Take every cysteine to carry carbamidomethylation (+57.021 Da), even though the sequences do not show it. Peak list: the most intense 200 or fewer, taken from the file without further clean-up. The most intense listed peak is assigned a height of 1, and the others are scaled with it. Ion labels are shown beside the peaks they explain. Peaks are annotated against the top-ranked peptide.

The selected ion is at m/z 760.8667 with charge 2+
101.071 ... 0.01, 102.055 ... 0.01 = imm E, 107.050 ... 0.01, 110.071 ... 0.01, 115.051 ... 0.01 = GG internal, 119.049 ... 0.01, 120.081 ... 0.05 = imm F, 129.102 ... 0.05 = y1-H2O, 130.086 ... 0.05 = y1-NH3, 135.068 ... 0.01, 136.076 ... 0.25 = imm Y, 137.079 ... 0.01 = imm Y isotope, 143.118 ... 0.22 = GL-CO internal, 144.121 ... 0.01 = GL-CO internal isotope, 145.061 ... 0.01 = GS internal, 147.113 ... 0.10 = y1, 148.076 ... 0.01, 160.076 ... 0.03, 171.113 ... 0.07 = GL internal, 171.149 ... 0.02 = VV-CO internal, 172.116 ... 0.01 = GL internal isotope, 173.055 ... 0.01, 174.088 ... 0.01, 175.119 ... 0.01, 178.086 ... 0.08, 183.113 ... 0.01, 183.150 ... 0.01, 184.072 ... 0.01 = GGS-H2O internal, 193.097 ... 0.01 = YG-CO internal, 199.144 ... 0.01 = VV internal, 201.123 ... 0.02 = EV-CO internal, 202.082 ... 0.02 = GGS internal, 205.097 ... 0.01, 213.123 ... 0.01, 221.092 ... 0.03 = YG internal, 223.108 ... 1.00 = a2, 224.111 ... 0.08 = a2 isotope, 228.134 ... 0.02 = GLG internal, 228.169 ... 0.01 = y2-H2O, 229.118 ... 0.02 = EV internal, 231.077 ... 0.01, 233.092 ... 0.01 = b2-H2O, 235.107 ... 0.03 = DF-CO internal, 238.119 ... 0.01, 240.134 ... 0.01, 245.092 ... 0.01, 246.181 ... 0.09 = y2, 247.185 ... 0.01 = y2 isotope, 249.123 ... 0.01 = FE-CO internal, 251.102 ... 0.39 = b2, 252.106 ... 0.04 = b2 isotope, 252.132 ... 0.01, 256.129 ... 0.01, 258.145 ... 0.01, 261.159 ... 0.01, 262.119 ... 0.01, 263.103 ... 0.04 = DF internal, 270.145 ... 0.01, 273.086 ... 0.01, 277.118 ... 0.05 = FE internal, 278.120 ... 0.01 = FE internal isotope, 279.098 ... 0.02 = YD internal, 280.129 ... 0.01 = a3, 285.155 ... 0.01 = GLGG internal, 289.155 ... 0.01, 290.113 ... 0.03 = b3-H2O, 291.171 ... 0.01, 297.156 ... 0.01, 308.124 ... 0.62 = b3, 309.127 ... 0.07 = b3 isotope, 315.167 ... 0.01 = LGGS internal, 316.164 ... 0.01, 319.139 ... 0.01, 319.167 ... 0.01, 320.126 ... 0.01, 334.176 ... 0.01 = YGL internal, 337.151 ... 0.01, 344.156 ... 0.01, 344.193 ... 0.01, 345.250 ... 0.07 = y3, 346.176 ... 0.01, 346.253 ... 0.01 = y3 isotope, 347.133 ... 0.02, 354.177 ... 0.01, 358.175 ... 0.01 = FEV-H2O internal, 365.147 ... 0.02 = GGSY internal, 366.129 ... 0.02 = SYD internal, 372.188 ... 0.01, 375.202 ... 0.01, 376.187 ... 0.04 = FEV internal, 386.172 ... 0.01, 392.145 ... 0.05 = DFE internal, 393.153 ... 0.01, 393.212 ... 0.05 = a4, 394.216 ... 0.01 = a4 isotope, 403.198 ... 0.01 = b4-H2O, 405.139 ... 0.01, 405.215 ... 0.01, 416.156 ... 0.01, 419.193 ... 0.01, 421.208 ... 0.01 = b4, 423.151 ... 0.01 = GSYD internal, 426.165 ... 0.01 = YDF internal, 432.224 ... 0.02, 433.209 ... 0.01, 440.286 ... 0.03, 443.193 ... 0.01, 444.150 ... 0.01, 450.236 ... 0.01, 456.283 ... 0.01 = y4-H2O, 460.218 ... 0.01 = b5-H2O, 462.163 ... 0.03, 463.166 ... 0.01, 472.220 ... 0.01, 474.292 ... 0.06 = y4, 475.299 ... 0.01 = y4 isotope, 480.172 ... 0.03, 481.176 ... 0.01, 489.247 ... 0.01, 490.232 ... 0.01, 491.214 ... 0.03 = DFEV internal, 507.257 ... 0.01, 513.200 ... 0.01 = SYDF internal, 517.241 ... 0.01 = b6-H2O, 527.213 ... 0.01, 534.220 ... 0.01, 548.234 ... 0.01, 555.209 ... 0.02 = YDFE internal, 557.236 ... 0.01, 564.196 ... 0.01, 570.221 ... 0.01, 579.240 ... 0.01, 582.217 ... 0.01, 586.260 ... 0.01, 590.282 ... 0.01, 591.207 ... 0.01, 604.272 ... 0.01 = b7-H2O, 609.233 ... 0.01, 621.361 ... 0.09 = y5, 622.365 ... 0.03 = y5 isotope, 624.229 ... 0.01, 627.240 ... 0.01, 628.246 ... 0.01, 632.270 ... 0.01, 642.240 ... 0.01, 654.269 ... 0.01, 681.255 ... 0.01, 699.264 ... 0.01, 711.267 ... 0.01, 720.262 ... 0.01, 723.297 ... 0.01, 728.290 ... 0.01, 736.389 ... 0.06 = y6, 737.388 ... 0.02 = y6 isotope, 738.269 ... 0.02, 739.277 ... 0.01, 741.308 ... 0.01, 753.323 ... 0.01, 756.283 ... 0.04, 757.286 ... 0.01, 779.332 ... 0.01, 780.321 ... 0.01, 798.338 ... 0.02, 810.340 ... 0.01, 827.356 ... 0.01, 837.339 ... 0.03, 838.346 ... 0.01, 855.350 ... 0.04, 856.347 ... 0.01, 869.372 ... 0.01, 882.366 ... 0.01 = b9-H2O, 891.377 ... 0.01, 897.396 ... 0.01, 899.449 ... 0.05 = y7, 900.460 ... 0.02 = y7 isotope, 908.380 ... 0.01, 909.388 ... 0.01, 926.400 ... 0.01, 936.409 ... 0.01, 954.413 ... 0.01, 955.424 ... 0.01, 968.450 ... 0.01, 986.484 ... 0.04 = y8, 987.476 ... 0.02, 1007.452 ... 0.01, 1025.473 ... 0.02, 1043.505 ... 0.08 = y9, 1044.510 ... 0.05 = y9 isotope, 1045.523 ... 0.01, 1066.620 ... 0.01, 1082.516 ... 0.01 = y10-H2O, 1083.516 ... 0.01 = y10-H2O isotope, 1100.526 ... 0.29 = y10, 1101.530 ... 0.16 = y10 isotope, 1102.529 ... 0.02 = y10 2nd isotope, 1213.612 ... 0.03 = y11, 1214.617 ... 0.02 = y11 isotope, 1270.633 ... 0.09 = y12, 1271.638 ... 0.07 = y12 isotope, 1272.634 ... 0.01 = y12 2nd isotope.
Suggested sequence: SYGLGGSYDFEVVK [0.99]
Theoretical neutral mass: 1519.7195 Da; Error: -0.4 ppm; Explained intensity: 80%; Cleavages seen: 12 of 13; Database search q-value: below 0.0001; From protein: N-acetyltransferase YedL (L490_3623, A0ABR4RMM7); Taxon: Bordetella bronchiseptica; Stretches of unproven order: S1-Y2

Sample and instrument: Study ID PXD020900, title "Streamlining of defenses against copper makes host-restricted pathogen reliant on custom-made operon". The sample was prepared from Bordetella bronchiseptica. The sample: material: cells; medium: Stainer-Scholte medium. The peptides result from digestion with trypsin. Spectra were acquired on Q Exactive.